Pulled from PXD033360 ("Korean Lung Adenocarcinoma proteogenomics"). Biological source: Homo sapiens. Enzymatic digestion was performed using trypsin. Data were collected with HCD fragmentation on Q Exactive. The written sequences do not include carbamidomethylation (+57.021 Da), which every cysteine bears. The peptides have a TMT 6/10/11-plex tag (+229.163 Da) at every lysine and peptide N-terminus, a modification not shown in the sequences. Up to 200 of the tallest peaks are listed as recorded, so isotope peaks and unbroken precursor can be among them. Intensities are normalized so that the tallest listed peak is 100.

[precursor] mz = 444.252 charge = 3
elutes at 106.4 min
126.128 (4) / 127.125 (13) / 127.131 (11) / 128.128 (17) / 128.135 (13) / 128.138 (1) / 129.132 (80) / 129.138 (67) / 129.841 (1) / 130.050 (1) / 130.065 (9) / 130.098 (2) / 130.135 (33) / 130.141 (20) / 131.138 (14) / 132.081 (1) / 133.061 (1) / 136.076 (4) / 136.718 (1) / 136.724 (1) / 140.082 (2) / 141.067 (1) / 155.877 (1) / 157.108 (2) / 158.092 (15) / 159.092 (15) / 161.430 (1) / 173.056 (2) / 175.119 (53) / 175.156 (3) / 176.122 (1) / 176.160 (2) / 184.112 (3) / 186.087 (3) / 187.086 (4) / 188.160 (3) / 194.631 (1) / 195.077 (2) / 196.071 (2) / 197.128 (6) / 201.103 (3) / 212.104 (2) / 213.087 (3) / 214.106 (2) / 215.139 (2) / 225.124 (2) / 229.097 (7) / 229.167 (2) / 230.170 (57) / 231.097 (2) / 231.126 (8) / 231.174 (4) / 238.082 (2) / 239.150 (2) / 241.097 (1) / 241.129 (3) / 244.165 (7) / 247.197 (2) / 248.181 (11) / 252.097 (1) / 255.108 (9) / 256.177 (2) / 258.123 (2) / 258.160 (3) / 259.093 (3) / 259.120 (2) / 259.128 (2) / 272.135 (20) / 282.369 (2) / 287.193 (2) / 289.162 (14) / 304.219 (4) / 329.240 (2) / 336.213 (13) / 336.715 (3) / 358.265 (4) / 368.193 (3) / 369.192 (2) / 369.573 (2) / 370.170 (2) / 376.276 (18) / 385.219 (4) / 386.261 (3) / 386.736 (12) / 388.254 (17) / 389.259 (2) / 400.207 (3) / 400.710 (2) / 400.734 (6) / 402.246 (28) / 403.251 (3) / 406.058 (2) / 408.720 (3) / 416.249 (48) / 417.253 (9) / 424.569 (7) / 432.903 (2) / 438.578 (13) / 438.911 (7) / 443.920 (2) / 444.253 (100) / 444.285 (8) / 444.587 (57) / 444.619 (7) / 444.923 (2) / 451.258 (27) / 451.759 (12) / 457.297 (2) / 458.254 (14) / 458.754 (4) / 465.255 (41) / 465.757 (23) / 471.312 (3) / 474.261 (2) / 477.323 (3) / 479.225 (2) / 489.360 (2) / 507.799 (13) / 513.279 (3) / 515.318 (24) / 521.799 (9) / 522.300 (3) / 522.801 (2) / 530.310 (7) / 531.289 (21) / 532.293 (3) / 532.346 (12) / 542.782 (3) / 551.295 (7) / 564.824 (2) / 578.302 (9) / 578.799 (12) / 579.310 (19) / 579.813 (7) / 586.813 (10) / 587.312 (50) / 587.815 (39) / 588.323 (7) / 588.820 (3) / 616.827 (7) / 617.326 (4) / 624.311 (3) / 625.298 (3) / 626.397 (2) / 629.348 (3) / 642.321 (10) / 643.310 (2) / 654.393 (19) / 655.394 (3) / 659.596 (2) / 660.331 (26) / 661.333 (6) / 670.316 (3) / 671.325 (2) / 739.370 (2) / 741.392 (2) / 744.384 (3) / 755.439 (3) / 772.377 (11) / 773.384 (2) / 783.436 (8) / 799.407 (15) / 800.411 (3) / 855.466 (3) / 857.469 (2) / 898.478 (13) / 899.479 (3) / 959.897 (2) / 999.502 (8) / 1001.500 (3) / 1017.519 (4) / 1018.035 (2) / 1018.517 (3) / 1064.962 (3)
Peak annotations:
mz,ion
175.119,y1
289.162,y2
402.246,y3
531.289,y4
660.331,y5
408.720,y6^2+
458.254,y7^2+
416.249,b1
515.318,b2
336.213,b3^2+
400.734,b4^2+
465.255,b5^2+
521.799,b6^2+
157.108,y1-H2O
158.092,y1-NH3
272.135,y2-NH3
385.219,y3-NH3
513.279,y4-H2O
642.321,y5-H2O
643.310,y5-NH3
799.407,y6-NH3
400.207,y6-NH3^2+
898.478,y7-NH3
654.393,b3-NH3
783.436,b4-NH3
388.254,a1
438.578,precursor-NH3^3+
444.253,precursor^3+
231.097,int EE-CO
256.177,int VR
259.093,int EE
159.092,immonium W
230.170,intact tag
126.128,tag reporter
127.125,tag reporter
127.131,tag reporter
128.128,tag reporter
128.135,tag reporter
128.138,tag reporter
129.132,tag reporter
129.138,tag reporter
130.135,tag reporter
130.141,tag reporter
131.138,tag reporter
176.122,y1 isotope
231.174,intact tag isotope
336.715,b3^2+ isotope
389.259,a1 isotope
400.710,y6-NH3^2+ isotope
403.251,y3 isotope
417.253,b1 isotope
438.911,precursor-NH3^3+ isotope
444.587,precursor^3+ isotope
444.923,precursor^3+ 2nd isotope
458.754,y7^2+ isotope
465.757,b5^2+ isotope
522.300,b6^2+ isotope
522.801,b6^2+ 2nd isotope
532.293,y4 isotope
655.394,b3-NH3 isotope
661.333,y5 isotope
800.411,y6-NH3 isotope
899.479,y7-NH3 isotope
Suggested sequence: WVREELNR
How sure: 0.99
Modified residues: only the fixed ones
Molecular formula: C56[13C]4H96N17[15N]O16
Theoretical neutral mass: 1329.7356 Da
Protein match: Cytochrome P450 2S1 (CYP2S1, Q96SQ9)
Position in protein: 327-334
Measured neutral mass: 1329.734 Da
Residues the ladder does not order: none